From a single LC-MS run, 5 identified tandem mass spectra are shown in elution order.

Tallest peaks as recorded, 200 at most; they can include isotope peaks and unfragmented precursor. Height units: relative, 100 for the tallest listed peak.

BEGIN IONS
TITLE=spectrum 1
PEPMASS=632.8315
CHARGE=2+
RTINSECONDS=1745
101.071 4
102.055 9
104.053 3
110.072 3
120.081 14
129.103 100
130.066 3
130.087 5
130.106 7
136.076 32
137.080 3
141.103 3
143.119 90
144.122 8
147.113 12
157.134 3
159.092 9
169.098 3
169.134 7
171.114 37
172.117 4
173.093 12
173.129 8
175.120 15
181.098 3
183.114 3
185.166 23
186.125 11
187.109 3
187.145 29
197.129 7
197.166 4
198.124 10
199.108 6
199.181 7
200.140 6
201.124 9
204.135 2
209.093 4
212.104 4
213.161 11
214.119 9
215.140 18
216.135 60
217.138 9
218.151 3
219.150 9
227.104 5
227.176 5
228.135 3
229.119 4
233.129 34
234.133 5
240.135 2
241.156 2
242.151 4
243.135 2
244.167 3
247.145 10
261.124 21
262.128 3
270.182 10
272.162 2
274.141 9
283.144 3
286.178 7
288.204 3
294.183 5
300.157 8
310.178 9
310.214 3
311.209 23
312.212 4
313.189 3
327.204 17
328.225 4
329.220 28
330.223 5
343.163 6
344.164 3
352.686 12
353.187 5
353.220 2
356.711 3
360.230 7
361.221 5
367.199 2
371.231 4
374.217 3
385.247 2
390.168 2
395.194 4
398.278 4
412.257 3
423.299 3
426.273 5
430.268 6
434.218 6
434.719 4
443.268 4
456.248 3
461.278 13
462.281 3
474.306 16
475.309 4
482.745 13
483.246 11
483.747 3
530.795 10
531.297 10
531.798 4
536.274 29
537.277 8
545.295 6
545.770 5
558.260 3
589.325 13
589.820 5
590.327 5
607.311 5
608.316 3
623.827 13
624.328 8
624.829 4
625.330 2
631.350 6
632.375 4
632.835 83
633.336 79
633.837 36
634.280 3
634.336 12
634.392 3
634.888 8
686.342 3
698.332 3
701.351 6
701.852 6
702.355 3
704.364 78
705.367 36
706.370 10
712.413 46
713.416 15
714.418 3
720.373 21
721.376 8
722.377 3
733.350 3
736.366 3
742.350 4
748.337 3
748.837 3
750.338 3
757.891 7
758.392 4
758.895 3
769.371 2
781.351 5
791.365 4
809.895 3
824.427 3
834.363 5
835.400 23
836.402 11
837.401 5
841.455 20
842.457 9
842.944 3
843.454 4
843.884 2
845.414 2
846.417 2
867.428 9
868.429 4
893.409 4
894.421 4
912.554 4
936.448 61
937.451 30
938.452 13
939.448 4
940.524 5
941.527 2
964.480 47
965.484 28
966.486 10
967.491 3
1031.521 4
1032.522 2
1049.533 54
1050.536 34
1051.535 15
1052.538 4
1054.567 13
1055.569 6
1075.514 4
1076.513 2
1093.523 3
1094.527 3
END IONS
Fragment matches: 175.120 = y1 +R, 361.221 = y3 +SV, 474.306 = y4 +L, 720.373 = y6 +MD, 835.400 = y7 +D, 936.448 = y8 +T, 1049.533 = y9 +L, 216.135 = b2 +SK, 329.220 = b3 +L, 430.268 = b4 +T, 545.295 = b5 +D, 791.365 = b7 +MD, 1031.521 = y9-H2O, 198.124 = b2-H2O, 199.108 = b2-NH3, 311.209 = b3-H2O, 412.257 = b4-H2O, 623.827 = precursor-H2O++, 632.835 = precursor++, 104.053 = Imm-M, 217.138 = b2 13C, 312.212 = b3-H2O 13C, 330.223 = b3 13C, 475.309 = y4 13C, 624.328 = precursor-H2O++ 13C, 624.829 = precursor-H2O++ 13C2, 625.330 = precursor-H2O++ 13C3, 633.336 = precursor++ 13C, 633.837 = precursor++ 13C2, 634.336 = precursor++ 13C3, 721.376 = y6 13C, 722.377 = y6 13C2, 836.402 = y7 13C, 837.401 = y7 13C2, 937.451 = y8 13C, 938.452 = y8 13C2, 939.448 = y8 13C3, 1032.522 = y9-H2O 13C, 1050.536 = y9 13C, 1051.535 = y9 13C2, 1052.538 = y9 13C3
Proposed sequence: SKLTDMDLSVR (confident)
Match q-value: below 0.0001; Stretches of unproven order: S1-K2, M6-D7, S9-V10
Probable co-eluting peptide: GIEPYPAPEYK, 2+, precursor 632.32. Ions: 147.113 = y1, 171.114 = b2, 300.157 = b3, 310.178 = y2, 536.274 = y4, 607.311 = y5, 704.364 = y6, 867.428 = y7, 964.480 = y8, 1093.523 = y9

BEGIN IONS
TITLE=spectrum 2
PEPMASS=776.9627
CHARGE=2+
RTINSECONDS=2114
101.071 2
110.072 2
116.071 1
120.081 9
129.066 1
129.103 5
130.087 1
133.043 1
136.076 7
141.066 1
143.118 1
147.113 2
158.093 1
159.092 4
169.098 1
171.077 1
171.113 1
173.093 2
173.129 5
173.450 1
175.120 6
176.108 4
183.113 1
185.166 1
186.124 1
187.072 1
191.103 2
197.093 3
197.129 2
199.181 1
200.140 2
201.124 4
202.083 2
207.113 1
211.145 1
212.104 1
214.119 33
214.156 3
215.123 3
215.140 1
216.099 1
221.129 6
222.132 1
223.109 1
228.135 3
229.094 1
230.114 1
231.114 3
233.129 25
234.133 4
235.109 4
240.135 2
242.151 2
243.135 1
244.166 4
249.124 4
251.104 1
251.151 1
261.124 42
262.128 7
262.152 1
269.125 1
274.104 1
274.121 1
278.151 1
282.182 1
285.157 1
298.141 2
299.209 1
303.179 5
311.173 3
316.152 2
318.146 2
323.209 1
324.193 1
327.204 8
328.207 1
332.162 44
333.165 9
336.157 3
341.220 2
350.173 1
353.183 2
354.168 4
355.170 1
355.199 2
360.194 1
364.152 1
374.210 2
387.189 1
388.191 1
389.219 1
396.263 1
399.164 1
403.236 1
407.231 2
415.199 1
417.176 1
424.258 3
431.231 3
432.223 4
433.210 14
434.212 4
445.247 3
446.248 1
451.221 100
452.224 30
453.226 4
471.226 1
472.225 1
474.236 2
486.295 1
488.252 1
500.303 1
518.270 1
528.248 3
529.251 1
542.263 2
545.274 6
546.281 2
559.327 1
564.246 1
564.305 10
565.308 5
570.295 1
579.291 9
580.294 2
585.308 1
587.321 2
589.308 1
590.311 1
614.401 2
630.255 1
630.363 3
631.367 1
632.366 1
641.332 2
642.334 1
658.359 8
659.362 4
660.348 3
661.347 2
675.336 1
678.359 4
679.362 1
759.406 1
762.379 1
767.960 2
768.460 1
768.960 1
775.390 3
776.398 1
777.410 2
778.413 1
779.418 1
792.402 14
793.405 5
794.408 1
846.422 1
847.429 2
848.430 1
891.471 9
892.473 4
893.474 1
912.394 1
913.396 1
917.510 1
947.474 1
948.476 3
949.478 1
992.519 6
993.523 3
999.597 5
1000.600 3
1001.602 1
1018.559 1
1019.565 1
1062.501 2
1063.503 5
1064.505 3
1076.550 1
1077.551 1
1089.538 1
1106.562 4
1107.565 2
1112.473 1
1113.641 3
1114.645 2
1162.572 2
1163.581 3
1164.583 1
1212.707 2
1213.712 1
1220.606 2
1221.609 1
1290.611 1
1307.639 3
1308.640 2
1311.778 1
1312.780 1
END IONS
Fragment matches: 175.120 = y1 +R, 999.597 = y9, 500.303 = y9++, 1113.641 = y10 +N, 1212.707 = y11 +V, 1311.778 = y12 +V, 242.151 = b2 +QI, 341.220 = b3 +V, 158.093 = y1-NH3, 323.209 = b3-H2O, 324.193 = b3-NH3, 101.071 = a1, 214.156 = a2, 767.960 = precursor-H2O++, 768.460 = precursor-H2O++ 13C, 768.960 = precursor-H2O++ 13C2, 1000.600 = y9 13C, 1001.602 = y9 13C2, 1114.645 = y10 13C, 1213.712 = y11 13C, 1312.780 = y12 13C
Proposed sequence: QIVVNPNTIASIKR (probable)
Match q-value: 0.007; Stretches of unproven order: Q1-I2, P6-K13
Probable co-eluting peptide: LSWSSEEVDEKLK, 2+, precursor 775.39. Ions: 147.113 = y1, 201.124 = b2, 474.236 = b4, 632.366 = y5, 1076.550 = y9, 1163.581 = y10

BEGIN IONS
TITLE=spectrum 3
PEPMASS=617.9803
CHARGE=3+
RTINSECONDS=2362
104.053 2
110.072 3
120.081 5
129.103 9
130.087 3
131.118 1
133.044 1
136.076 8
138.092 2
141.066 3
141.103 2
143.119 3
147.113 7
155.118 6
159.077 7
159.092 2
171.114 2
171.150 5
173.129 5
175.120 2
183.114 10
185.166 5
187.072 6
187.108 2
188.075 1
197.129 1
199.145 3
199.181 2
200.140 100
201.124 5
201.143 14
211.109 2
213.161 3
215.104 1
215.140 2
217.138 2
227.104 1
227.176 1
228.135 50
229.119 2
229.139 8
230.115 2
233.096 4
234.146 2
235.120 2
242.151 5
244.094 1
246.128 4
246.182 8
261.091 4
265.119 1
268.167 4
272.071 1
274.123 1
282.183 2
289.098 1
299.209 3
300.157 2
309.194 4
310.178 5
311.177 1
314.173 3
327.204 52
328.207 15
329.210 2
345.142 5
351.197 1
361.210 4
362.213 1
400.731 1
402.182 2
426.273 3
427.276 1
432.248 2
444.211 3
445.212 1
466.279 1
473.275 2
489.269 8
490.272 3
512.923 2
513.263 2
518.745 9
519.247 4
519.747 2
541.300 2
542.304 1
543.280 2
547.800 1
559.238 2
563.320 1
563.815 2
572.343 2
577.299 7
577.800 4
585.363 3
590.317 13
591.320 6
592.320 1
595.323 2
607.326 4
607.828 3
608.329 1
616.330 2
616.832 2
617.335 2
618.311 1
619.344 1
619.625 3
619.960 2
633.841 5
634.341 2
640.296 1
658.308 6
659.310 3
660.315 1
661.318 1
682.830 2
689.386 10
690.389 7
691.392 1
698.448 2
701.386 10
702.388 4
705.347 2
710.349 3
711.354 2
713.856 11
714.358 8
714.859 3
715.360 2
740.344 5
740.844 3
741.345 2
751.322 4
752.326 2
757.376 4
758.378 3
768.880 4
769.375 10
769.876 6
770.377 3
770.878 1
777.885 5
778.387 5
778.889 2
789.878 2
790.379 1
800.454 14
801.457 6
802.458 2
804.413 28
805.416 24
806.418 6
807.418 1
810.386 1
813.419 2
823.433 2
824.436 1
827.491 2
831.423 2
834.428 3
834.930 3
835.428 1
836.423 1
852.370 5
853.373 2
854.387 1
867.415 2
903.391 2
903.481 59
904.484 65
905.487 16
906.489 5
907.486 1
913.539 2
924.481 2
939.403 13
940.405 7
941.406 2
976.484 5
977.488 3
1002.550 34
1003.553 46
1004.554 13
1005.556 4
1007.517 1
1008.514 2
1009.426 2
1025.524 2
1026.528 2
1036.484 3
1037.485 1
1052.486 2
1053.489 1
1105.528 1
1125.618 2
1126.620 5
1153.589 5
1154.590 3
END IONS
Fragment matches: 147.113 = y1 +K, 751.322 = y6, 852.370 = y7 +T, 939.403 = y8 +S, 1052.486 = y9 +I, 473.275 = b5, 572.343 = b6 +V, 701.386 = b7 +E, 351.197 = b7++, 800.454 = b8 +V, 400.731 = b8++, 913.539 = b9 +I, 129.103 = y1-H2O, 130.087 = y1-NH3, 228.135 = b5-H2O++, 133.044 = Imm-C(cam), 159.092 = Imm-W, 702.388 = b7 13C, 752.326 = y6 13C, 801.457 = b8 13C, 802.458 = b8 13C2, 853.373 = y7 13C, 940.405 = y8 13C, 941.406 = y8 13C2, 1053.489 = y9 13C
Proposed sequence: KGTSVVEVISTC[+57.0215]NSGWK (probable)
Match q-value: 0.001; Stretches of unproven order: K1-V5, C12-W16
Probable co-eluting peptide: GEIQC[+57.0215]IGATTIDEYRK, 3+, precursor 618.64. Ions: 187.072 = b2, 300.157 = b3, 466.279 = y3, 595.323 = y4, 710.349 = y5, 823.433 = y6, 924.481 = y7, 1025.524 = y8, 1153.589 = y10

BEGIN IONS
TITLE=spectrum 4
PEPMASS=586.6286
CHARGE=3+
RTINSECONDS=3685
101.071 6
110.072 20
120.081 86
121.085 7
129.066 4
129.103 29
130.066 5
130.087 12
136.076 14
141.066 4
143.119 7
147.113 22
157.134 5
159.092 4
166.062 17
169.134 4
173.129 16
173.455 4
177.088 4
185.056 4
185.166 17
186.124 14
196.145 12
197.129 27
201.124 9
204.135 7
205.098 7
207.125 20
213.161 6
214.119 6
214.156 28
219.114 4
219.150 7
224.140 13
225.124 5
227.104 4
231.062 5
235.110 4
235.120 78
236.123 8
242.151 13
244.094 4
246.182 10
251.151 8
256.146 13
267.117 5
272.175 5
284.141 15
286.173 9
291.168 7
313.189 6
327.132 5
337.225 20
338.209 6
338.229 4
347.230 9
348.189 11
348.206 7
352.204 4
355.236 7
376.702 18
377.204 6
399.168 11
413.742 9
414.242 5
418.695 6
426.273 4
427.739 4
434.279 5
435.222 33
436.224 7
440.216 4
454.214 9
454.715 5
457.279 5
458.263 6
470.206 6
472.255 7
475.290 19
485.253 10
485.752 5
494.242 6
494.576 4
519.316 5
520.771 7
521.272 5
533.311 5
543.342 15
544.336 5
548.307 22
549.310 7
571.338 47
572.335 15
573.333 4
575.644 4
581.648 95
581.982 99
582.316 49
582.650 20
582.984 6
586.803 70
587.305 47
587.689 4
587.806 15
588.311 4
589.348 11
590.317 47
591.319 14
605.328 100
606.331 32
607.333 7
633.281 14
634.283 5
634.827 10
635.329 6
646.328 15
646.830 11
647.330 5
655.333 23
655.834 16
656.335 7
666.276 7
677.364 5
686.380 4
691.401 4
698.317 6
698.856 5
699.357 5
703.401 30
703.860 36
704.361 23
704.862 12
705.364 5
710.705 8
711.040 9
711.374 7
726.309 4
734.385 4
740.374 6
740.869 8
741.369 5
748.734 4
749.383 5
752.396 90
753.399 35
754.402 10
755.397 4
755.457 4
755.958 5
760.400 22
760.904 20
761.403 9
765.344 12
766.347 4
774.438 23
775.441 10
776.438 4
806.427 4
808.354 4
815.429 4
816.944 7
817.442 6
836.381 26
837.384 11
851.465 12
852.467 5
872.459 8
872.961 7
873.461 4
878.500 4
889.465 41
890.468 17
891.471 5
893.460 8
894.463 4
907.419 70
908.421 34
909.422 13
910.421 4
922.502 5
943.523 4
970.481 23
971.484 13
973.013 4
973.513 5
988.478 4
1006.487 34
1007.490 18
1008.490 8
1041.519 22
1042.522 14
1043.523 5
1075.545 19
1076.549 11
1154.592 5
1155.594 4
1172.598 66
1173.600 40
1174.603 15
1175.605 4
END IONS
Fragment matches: 147.113 = y1 +K, 204.135 = y2 +G, 291.168 = y3 +S, 348.189 = y4 +G, 435.222 = y5 +S, 548.307 = y6 +L, 605.328 = y7 +G, 752.396 = y8 +F, 376.702 = y8++, 851.465 = y9 +V, 922.502 = y10 +A, 231.062 = b2 +DD, 666.276 = b6, 765.344 = b7 +V, 836.381 = b8 +A, 418.695 = b8++, 907.419 = b9 +A, 454.214 = b9++, 1006.487 = b10 +V, 129.103 = y1-H2O, 130.087 = y1-NH3, 186.124 = y2-H2O, 734.385 = y8-H2O, 988.478 = b10-H2O, 242.151 = internal VAA, 436.224 = internal GSKY, 120.081 = Imm-F, 136.076 = Imm-Y, 121.085 = Imm-F 13C, 377.204 = y8++ 13C, 454.715 = b9++ 13C, 549.310 = y6 13C, 606.331 = y7 13C, 607.333 = y7 13C2, 753.399 = y8 13C, 754.402 = y8 13C2, 766.347 = b7 13C, 837.384 = b8 13C, 852.467 = y9 13C, 908.421 = b9 13C, 909.422 = b9 13C2, 910.421 = b9 13C3, 1007.490 = b10 13C, 1008.490 = b10 13C2
Proposed sequence: DDGSKYVAAVFGLSGSGK (confident)
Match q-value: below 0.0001; Stretches of unproven order: G3-Y6

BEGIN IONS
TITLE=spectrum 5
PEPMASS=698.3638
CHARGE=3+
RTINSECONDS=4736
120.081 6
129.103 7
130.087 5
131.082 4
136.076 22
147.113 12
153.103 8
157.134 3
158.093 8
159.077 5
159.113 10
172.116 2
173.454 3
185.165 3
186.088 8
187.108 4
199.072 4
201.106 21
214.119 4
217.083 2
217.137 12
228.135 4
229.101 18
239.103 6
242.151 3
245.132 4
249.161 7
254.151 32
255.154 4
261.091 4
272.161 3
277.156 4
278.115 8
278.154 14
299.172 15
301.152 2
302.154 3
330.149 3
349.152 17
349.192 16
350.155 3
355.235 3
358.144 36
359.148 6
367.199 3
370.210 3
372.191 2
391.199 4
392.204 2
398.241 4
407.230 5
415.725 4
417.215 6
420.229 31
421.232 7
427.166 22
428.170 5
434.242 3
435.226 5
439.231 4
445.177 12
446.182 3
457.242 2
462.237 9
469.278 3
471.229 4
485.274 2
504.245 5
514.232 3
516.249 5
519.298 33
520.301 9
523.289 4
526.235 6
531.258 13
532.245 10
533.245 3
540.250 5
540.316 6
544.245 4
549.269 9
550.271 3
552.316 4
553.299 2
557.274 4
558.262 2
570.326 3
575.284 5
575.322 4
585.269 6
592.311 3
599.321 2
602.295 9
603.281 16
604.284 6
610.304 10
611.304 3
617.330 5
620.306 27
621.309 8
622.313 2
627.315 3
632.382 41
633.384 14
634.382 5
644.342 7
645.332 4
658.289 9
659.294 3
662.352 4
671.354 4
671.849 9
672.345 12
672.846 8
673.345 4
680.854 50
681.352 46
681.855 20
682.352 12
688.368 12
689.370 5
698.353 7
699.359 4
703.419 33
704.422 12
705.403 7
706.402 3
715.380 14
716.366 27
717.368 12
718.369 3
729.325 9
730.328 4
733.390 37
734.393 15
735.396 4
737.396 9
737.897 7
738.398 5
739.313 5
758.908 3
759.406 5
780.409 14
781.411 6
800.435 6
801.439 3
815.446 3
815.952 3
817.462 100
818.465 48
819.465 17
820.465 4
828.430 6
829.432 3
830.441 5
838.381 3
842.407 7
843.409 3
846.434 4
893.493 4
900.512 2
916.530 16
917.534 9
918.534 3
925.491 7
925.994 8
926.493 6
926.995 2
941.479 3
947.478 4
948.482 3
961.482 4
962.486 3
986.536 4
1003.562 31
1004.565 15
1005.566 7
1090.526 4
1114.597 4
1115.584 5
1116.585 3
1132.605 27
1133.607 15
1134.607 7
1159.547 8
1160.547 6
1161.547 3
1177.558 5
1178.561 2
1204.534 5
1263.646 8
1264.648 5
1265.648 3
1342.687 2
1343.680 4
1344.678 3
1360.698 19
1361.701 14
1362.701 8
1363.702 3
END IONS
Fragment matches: 147.113 = y1 +K, 278.154 = y2 +M, 349.192 = y3 +A, 420.229 = y4 +A, 519.298 = y5 +V, 632.382 = y6 +L, 703.419 = y7 +A, 817.462 = y8 +N, 916.530 = y9 +V, 1003.562 = y10 +S, 1132.605 = y11 +E, 1263.646 = y12 +M, 1360.698 = y13 +P, 680.854 = y13++, 737.396 = y14++ +L, 159.077 = b2 +AS, 272.161 = b3 +L, 435.226 = b4 +Y, 549.269 = b5 +N, 620.306 = b6 +A, 733.390 = b7 +L, 830.441 = b8 +P, 961.482 = b9 +M, 1090.526 = b10 +E, 1177.558 = b11 +S, 129.103 = y1-H2O, 130.087 = y1-NH3, 800.435 = y8-NH3, 986.536 = y10-NH3, 1114.597 = y11-H2O, 1115.584 = y11-NH3, 1342.687 = y13-H2O, 1343.680 = y13-NH3, 671.849 = y13-H2O++, 672.345 = y13-NH3++, 254.151 = b3-H2O, 417.215 = b4-H2O, 531.258 = b5-H2O, 532.245 = b5-NH3, 602.295 = b6-H2O, 603.281 = b6-NH3, 715.380 = b7-H2O, 716.366 = b7-NH3, 1159.547 = b11-H2O, 131.082 = a2, 407.230 = a4, 592.311 = a6, 158.093 = internal NA-CO, 159.113 = internal SV-CO, 186.088 = internal NA, 187.108 = internal SV, 199.072 = internal ES-H2O, 201.106 = internal PM-CO, 214.119 = internal VN, 217.083 = internal ES, 229.101 = internal PM, 242.151 = internal VAA, 249.161 = internal LY-CO, 261.091 = internal ME, 277.156 = internal LY, 278.115 = internal YN, 299.172 = internal NAL, 301.152 = internal SVN, 349.152 = internal YNA, 355.235 = internal ALVA, 358.144 = internal PME, 372.191 = internal SVNA, 391.199 = internal LYN, 398.241 = internal VNAL, 445.177 = internal PMES, 462.237 = internal LYNA, 471.229 = internal LPME, 544.245 = internal PMESV, 658.289 = internal PMESVN, 136.076 = Imm-Y, 255.154 = b3-H2O 13C, 350.155 = internal YNA 13C, 359.148 = internal PME 13C, 392.204 = internal LYN 13C, 421.232 = y4 13C, 446.182 = internal PMES 13C, 520.301 = y5 13C, 533.245 = b5-NH3 13C, 550.271 = b5 13C, 604.284 = b6-NH3 13C, 621.309 = b6 13C, 622.313 = b6 13C2, 633.384 = y6 13C, 634.382 = y6 13C2, 659.294 = internal PMESVN 13C, 672.846 = y13-NH3++ 13C, 673.345 = y13-NH3++ 13C2, 681.352 = y13++ 13C, 681.855 = y13++ 13C2, 682.352 = y13++ 13C3, 704.422 = y7 13C, 717.368 = b7-NH3 13C, 718.369 = b7-NH3 13C2, 734.393 = b7 13C, 735.396 = b7 13C2, 737.897 = y14++ 13C, 738.398 = y14++ 13C2, 801.439 = y8-NH3 13C, 818.465 = y8 13C, 819.465 = y8 13C2, 820.465 = y8 13C3, 917.534 = y9 13C, 918.534 = y9 13C2, 962.486 = b9 13C, 1004.565 = y10 13C, 1005.566 = y10 13C2, 1116.585 = y11-NH3 13C, 1133.607 = y11 13C, 1134.607 = y11 13C2, 1160.547 = b11-H2O 13C, 1161.547 = b11-H2O 13C2, 1178.561 = b11 13C, 1264.648 = y12 13C, 1265.648 = y12 13C2, 1344.678 = y13-NH3 13C, 1361.701 = y13 13C, 1362.701 = y13 13C2, 1363.702 = y13 13C3
Proposed sequence: ASLYNALPMESVNALVAAMK (confident)
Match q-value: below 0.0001; Stretches of unproven order: A1-S2

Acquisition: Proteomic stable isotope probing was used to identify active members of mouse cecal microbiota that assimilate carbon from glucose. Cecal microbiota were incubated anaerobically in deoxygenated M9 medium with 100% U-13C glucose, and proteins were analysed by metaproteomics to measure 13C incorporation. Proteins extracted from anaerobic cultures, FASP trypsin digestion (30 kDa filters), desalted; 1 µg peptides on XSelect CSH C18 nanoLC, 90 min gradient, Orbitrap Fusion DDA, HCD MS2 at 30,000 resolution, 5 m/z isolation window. Experimental condition: organism: mouse cecal microbiota; treatment: 100% U-13C glucose labelling; medium: deoxygenated M9 medium with 0.3 g/L sodium thioglycolate; setting: anaerobic incubation. Protease: trypsin. MS2 spectra: HCD, acquired on Orbitrap Fusion Lumos.